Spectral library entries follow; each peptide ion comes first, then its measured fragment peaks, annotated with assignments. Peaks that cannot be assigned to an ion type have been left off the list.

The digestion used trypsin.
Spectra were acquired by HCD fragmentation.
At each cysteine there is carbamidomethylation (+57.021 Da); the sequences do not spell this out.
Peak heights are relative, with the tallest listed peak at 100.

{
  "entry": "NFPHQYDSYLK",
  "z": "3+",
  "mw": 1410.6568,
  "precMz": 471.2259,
  "productMz": [147.112, 496.240, 234.123, 260.196, 527.254, 916.442, 788.388, 510.294, 575.782],
  "y": [100, 95, 36, 32, 29, 25, 11, 10, 10],
  "ion": ["y1", "b4", "a2", "y2", "y8^2+", "y7", "y6", "y4", "y9^2+"]
}
Probability: 99%